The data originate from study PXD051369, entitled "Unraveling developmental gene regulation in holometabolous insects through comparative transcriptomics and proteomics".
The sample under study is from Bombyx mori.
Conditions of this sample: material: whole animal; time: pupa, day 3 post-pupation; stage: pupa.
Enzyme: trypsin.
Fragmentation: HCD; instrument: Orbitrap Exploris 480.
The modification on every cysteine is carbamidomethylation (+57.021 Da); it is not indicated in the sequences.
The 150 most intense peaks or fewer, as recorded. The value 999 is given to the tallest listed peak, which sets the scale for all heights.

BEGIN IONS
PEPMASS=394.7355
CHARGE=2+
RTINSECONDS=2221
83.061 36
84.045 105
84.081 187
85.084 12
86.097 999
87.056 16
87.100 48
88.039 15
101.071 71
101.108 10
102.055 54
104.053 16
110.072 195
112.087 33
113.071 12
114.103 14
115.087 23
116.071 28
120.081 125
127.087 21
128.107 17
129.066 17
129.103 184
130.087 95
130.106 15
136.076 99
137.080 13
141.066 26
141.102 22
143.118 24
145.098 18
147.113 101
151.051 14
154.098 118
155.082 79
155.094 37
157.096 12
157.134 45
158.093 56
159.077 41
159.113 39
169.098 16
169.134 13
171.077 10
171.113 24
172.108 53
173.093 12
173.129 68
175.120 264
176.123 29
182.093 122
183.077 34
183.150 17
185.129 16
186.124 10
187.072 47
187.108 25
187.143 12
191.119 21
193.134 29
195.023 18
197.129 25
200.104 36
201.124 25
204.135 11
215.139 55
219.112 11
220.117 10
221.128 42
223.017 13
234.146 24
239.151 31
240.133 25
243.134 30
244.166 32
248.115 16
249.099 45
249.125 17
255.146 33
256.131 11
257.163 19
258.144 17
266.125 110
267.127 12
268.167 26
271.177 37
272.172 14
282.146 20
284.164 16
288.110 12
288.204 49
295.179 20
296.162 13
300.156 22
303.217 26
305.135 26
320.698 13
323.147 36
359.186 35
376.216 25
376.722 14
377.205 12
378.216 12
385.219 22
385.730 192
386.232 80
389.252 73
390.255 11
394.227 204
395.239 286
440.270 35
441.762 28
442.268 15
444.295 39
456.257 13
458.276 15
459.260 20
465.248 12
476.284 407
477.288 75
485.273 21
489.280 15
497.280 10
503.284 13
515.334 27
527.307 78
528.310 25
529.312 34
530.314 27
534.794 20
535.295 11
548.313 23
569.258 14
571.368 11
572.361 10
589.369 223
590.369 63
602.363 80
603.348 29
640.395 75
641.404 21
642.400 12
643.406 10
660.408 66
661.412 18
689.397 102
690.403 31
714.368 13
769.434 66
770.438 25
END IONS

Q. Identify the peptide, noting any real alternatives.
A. QAISTLR
Estimated probability: 0.99
Lower-ranked matches: none in contention

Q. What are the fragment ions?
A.
- 84.045: imm Q-NH3
- 86.097: imm L/I
- 87.100: imm L/I isotope
- 101.071: a1
- 112.087: imm R-NH3
- 157.134: internal-AI-CO
- 158.093: y1-NH3
- 172.108: a2
- 173.129: internal-IS-CO
- 175.120: y1
- 176.123: y1 isotope
- 182.093: b2-H2O
- 183.077: b2-NH3
- 185.129: internal-AI
- 187.143: internal-TL-CO
- 197.129: internal-TL-H2O
- 200.104: b2
- 201.124: internal-IS
- 215.139: internal-TL
- 271.177: y2-NH3
- 288.204: y2
- 295.179: b3-H2O
- 296.162: b3-NH3
- 385.730: p-H2O++
- 386.232: p-H2O++ isotope
- 389.252: y3
- 390.255: y3 isotope
- 458.276: y4-H2O
- 459.260: y4-NH3
- 476.284: y4
- 477.288: y4 isotope
- 589.369: y5
- 590.369: y5 isotope
- 660.408: y6
- 661.412: y6 isotope